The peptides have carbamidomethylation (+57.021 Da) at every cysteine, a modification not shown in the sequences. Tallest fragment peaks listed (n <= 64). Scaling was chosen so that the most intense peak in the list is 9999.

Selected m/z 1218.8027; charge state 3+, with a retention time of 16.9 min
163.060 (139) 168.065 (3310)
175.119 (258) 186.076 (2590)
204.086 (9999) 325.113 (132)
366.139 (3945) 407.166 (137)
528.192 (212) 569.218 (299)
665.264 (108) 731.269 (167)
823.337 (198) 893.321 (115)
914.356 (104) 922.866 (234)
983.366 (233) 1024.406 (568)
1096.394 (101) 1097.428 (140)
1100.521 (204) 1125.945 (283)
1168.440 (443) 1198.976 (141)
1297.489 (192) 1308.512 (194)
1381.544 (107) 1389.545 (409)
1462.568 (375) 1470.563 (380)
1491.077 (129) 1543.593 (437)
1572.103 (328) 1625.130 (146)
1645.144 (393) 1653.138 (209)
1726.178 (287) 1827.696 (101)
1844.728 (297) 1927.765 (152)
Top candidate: FAN(+1809.67)NTEGQCGTCTNDR
Match confidence: 90%
PTMs: an N-glycan of composition HexNAc5Hex4Fuc1 on N3
Calculated monoisotopic mass: 3653.3874 Da
Precursor mass error: -0.3 ppm
Backbone bonds with an ion: 6 of 15
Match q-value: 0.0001
Stretches of unproven order: F1-T5, G7-Q8, G10-T11, C12-D15
Identified fragments: 168.065: HexNAc-2H2O oxonium, 175.119: y1, 186.076: HexNAc-H2O oxonium, 204.086: HexNAc oxonium, 366.139: HexHexNAc oxonium, 528.192: Hex2HexNAc oxonium, 665.264: y5, 823.337: y7, 922.866: Y0(2+), 983.366: y8, 1024.406: Y1(2+), 1097.428: Y1+Fuc(2+), 1125.945: Y2(2+), 1168.440: y10, 1198.976: Y2+Fuc(2+), 1297.489: y11, 1827.696: p(2+), 1844.728: Y0

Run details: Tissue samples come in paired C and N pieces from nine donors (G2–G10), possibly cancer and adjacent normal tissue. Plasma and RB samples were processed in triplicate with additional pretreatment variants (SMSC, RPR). Digested with trypsin. How were the ions fragmented? By HCD.